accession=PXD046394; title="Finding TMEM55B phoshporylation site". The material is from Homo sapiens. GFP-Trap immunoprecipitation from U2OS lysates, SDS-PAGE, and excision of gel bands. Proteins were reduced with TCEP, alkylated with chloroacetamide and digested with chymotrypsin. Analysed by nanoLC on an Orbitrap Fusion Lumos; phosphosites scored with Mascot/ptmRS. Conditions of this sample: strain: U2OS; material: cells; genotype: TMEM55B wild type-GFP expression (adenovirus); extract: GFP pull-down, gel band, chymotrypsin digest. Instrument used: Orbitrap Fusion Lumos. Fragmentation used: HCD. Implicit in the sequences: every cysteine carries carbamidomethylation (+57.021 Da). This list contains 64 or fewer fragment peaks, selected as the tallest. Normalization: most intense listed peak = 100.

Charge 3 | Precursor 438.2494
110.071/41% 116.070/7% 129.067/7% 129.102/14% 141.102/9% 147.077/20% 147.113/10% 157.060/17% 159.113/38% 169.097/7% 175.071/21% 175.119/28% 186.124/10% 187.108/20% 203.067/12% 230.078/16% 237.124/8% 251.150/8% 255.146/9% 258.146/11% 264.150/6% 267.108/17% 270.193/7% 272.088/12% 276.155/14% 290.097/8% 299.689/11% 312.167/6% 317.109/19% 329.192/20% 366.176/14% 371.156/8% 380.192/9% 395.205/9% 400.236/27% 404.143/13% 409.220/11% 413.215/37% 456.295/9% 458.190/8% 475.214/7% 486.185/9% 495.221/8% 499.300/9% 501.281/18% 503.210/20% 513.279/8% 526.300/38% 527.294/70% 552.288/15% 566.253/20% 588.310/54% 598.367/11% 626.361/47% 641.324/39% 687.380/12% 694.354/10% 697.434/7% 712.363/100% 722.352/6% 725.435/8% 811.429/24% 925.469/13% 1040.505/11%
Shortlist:
#1 LRQEVVSTAGPR [99%]
PTMs: none | Formula: C55H97N19O18 | Calculated monoisotopic mass: 1311.7259 Da | Precursor error: +0.4 ppm | Intensity explained: 30% | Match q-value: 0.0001 | From protein: Inactive rhomboid protein 1 (RHBDF1, Q96CC6) | Species: Homo sapiens | Neutral mass: 1311.726 Da | Order not fixed by the main ion series: L1-R2, Q3-E4, G10-P11
What each peak is: y1 = 175.119, y2-NH3 = 255.146, b4++ = 264.150, b2 = 270.193, y3-NH3 = 312.167, y3 = 329.192, y4 = 400.236, a4 = 499.300, y5 = 501.281, y10-H2O++ = 513.279, b4 = 527.294, y6 = 588.310, a5 = 598.367, b5 = 626.361, y7 = 687.380, a6 = 697.434, b6 = 725.435
Further peaks fit a co-eluting peptide: VSSDNVADLHEK (3+), giving y1 = 147.113, b2 = 187.108, y2 = 276.155, y3 = 413.215, b5 = 503.210, y4 = 526.300, y5 = 641.324, y6 = 712.363, y7 = 811.429, y8 = 925.469, y9 = 1040.505